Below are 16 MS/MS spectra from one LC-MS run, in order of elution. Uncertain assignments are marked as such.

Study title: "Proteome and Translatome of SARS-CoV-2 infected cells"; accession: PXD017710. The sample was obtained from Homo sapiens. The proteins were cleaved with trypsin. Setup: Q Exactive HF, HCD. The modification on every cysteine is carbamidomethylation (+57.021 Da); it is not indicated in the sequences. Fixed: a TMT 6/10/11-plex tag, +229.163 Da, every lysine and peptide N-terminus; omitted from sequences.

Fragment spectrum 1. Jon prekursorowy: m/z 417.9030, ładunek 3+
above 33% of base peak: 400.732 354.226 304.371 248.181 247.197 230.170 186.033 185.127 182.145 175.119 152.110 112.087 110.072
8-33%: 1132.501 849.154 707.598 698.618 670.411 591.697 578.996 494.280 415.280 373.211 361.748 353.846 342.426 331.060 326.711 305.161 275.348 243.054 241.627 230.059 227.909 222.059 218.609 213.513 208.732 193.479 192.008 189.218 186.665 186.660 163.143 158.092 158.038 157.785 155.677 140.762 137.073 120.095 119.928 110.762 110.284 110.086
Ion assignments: nothing assigned
Hits: no peptide assigned

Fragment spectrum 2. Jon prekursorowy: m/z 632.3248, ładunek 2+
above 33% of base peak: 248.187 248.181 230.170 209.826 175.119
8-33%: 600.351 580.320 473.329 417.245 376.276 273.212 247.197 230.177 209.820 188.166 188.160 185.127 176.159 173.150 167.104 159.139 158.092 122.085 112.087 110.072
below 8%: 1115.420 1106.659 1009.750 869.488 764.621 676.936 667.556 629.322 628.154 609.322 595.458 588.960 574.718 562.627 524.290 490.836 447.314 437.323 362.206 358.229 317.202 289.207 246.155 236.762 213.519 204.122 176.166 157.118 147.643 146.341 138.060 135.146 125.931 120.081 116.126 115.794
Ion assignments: nothing assigned
Hits: no reliable match

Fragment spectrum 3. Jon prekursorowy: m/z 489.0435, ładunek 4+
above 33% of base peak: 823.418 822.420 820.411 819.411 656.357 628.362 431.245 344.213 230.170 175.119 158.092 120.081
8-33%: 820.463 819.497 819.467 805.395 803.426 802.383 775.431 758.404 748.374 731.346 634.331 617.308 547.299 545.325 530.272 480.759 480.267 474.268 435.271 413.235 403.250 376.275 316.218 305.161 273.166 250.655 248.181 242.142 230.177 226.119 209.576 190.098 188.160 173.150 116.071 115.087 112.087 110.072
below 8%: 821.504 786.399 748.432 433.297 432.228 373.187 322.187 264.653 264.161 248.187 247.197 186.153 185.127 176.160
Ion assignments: nothing assigned
Hits: unknown

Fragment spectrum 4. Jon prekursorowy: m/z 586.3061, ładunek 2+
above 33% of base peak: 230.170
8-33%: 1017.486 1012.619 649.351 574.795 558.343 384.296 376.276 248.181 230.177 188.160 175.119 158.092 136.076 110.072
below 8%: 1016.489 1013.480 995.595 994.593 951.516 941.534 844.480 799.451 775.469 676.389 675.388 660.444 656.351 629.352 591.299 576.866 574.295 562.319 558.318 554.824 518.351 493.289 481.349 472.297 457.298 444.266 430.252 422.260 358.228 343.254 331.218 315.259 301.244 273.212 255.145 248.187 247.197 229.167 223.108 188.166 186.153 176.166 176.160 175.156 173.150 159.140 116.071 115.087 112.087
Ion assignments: 175.119 y_1; 358.228 b_1; 562.319 b_3; 649.351 b_4; 158.092 y_1-NH3; 112.087 immonium R-NH3; 136.076 immonium Y; 230.170 cleaved tag
Hits: {"QGFSYQGR": "weak"}

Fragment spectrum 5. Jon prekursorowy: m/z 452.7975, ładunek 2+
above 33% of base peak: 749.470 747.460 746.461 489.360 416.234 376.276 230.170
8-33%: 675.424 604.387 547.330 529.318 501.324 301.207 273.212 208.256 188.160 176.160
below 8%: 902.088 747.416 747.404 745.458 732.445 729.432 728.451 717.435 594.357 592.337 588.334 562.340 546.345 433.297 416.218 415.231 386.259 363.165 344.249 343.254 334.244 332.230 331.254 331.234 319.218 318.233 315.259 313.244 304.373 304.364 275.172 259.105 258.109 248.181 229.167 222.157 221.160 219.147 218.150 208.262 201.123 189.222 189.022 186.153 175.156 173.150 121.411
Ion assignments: nothing assigned
Hits: no confident match

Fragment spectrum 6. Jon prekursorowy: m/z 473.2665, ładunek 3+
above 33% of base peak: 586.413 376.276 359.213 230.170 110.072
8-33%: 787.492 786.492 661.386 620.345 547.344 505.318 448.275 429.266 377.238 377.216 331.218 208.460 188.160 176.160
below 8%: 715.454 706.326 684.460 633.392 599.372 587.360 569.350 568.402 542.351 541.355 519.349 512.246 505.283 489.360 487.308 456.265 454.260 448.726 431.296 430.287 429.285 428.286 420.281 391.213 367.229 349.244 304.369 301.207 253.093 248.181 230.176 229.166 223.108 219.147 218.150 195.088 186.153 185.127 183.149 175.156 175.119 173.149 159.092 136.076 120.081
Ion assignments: 376.276 y_1; 505.318 y_2; 620.345 y_3; 377.238 b_1; 448.275 b_2; 547.344 b_3; 661.386 b_4; 487.308 y_2-H2O; 391.213 b_5-NH3 2+; 448.726 b_6-NH3 2+; 349.244 a_1; 420.281 a_2; 519.349 a_3; 633.392 a_4; 110.072 immonium H; 120.081 immonium F; 230.170 cleaved tag
Hits: {"FAVNHDEK": "strong"}

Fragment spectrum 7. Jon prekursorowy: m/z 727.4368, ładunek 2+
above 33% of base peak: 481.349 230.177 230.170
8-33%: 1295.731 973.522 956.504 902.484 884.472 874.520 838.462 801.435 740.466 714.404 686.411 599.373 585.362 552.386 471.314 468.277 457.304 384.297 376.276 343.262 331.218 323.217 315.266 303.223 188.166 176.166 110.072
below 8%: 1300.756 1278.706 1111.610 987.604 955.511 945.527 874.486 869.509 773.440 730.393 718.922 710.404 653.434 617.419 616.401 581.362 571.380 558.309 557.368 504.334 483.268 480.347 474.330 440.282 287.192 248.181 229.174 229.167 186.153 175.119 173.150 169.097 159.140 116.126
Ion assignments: nothing assigned
Hits: unassigned

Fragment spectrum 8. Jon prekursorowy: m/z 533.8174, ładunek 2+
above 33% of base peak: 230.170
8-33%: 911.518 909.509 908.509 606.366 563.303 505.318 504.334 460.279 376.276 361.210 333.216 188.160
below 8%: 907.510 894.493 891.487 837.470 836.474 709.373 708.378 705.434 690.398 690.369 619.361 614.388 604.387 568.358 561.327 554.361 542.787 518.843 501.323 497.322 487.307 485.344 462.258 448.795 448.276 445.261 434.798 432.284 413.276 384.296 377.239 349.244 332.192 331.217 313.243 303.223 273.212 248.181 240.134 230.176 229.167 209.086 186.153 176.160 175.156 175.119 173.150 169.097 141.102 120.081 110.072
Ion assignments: nothing assigned
Hits: unknown

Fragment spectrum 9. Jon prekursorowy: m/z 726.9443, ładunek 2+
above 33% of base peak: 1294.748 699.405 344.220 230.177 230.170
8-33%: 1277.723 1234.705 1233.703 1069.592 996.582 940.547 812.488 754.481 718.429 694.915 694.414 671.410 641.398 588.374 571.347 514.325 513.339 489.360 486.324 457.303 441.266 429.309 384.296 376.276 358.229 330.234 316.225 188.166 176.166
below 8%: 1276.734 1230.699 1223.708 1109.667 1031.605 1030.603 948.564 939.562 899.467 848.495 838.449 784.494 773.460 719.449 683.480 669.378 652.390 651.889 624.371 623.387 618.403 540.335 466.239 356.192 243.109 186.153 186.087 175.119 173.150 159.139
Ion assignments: 376.276 y_1; 513.339 y_2; 641.398 y_3; 754.481 y_4; 1109.667 y_7; 344.220 b_1; 571.347 b_3; 699.405 b_4; 812.488 b_5; 940.547 b_6; 624.371 y_3-NH3; 671.410 a_4; 784.494 a_5; 718.429 p-NH3 2+; 230.170 cleaved tag
Hits: {"NRAQLQHK": "very weak"}

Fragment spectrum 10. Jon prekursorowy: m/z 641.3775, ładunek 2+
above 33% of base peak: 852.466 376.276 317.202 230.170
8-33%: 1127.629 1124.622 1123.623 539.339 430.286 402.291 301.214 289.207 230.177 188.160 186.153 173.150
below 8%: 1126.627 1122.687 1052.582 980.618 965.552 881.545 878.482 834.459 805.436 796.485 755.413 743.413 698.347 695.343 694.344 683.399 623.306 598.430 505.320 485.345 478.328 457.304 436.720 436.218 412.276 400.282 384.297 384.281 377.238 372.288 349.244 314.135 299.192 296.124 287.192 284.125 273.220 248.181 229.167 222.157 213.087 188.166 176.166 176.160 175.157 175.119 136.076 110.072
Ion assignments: 376.276 y_1; 539.339 y_2; 755.413 y_4; 852.466 y_5; 965.552 y_6; 317.202 b_1; 430.286 b_2; 743.413 b_5; 834.459 y_5-H2O; 412.276 b_2-H2O; 289.207 a_1; 402.291 a_2; 213.087 int(PD); 296.124 int(PDT-H2O); 314.135 int(PDT); 136.076 immonium Y; 230.170 cleaved tag
Hits: {"SLPDTYK": "weak"}

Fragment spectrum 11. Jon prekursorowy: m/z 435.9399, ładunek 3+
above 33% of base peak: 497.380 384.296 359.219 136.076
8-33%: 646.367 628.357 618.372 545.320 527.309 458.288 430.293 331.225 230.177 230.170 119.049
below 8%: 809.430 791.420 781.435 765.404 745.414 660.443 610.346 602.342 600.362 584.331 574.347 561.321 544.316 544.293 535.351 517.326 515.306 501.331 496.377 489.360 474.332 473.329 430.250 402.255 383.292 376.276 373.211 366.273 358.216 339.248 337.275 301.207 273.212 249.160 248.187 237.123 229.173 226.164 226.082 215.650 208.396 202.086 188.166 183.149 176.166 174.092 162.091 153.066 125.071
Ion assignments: nothing assigned
Hits: unidentified

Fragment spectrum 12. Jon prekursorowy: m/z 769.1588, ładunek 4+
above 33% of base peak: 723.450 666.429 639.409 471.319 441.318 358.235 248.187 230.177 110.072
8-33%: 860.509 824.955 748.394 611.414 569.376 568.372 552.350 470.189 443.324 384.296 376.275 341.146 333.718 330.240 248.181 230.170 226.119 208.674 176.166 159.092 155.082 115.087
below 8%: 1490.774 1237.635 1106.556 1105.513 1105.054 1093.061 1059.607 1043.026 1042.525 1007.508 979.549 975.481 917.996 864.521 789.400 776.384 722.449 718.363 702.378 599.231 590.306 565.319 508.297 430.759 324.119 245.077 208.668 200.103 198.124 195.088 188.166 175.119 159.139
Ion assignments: nothing assigned
Hits: unassigned

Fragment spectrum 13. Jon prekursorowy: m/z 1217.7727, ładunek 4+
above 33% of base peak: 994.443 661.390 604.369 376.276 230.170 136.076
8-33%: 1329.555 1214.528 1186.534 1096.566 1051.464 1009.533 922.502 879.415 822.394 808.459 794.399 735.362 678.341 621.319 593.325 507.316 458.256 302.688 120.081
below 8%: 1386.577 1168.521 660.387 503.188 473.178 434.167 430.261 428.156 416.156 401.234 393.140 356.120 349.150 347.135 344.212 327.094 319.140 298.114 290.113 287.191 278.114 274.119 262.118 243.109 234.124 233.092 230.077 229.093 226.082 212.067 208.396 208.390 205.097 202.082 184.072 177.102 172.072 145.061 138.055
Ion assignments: nothing assigned
Hits: unknown

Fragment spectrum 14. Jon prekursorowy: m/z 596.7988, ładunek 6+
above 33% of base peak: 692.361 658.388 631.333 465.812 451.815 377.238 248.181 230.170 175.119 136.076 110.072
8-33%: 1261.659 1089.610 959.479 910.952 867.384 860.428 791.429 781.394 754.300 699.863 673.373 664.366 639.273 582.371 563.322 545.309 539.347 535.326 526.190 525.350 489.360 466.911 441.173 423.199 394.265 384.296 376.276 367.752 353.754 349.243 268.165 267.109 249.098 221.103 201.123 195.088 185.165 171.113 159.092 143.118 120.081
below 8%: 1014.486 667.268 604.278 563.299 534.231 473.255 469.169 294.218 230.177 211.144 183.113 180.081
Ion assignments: nothing assigned
Hits: no reliable match

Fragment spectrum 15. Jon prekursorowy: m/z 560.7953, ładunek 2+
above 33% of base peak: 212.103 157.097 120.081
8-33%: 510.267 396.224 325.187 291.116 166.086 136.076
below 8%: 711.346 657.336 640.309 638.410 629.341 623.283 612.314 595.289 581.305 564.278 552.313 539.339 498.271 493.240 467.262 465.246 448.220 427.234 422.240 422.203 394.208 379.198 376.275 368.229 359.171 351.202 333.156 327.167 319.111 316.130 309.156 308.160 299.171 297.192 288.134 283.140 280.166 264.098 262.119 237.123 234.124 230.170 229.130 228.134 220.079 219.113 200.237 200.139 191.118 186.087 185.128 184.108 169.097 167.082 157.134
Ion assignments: nothing assigned
Hits: unassigned

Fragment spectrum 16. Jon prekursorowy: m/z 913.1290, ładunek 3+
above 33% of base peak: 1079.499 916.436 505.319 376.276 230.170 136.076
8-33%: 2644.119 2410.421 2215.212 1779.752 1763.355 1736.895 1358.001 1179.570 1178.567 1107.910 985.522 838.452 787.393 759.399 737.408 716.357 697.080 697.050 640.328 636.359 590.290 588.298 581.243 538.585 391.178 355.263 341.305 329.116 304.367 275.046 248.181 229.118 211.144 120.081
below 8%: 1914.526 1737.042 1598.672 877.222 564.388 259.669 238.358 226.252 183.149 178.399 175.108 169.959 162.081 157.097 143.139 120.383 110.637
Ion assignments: nothing assigned
Hits: unidentified